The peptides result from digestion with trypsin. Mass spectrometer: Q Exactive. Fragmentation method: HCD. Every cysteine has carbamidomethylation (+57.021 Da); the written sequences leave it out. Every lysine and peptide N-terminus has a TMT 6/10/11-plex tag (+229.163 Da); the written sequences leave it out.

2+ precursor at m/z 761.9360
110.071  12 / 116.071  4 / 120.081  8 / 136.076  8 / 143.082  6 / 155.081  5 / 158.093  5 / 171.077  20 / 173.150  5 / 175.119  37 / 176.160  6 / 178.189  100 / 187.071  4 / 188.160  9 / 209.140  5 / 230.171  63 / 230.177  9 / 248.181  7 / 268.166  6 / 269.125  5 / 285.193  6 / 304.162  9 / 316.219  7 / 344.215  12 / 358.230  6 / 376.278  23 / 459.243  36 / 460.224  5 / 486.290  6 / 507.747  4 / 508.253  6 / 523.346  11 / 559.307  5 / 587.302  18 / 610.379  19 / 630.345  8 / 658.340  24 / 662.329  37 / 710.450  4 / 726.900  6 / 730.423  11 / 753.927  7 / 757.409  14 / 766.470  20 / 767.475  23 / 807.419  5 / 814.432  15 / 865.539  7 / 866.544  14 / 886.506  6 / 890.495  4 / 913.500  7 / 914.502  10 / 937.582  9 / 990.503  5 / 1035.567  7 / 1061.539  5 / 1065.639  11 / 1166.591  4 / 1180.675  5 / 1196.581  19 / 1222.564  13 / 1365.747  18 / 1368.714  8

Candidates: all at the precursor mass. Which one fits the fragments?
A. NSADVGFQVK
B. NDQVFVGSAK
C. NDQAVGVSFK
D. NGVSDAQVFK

C

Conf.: high, 99%
Fragment matches: 120.081 is F immonium, 230.171 is tag ion, 316.219 is a1, 344.215 is b1, 376.278 is y1, 459.243 is b2, 523.346 is y2, 559.307 is a3, 587.302 is b3, 610.379 is y3, 630.345 is a4, 658.340 is b4, 757.409 is b5, 766.470 is y5, 814.432 is b6, 865.539 is y6, 913.500 is b7